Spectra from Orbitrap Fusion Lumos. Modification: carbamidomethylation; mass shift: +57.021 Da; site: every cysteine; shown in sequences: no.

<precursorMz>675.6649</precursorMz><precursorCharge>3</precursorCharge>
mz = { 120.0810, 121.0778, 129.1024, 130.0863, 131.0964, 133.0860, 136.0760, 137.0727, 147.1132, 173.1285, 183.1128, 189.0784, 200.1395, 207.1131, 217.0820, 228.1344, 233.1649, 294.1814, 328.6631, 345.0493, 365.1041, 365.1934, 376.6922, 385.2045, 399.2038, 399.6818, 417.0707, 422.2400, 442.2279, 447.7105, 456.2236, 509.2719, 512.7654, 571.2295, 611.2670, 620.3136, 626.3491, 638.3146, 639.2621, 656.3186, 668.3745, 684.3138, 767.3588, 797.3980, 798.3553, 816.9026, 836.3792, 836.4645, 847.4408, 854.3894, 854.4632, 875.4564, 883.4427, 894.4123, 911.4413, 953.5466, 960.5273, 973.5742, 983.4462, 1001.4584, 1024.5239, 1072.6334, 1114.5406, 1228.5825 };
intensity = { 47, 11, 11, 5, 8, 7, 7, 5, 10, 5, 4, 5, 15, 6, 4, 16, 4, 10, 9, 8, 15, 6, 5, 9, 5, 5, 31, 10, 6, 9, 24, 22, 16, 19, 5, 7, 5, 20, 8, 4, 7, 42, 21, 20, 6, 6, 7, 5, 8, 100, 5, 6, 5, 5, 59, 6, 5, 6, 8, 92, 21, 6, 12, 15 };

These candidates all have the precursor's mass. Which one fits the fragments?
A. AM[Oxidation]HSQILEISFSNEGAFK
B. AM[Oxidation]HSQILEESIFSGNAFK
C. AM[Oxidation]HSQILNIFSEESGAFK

C
Matched b and y ion counts: 10 for A, 10 for B and 19 for C.

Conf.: almost certain
Ion assignments:
147.1132,y1
294.1814,y2
183.1128,y3^2
422.2400,y4
509.2719,y5
638.3146,y6
767.3588,y7
854.3894,y8
1001.4584,y9
1114.5406,y10
1228.5825,y11
571.2295,b5
684.3138,b6
797.3980,b7
399.2038,b7^2
911.4413,b8
456.2236,b8^2
1024.5239,b9
512.7654,b9^2
129.1024,y1-18
130.0863,y1-17
836.3792,y8-18
983.4462,y9-18
620.3136,b6-64
847.4408,b8-64
894.4123,b8-17
447.7105,b8-17^2
960.5273,b9-64
656.3186,a6
883.4427,a8
200.1395,LN-28 internal
217.0820,SE internal
228.1344,LN internal
120.0810,Imm-F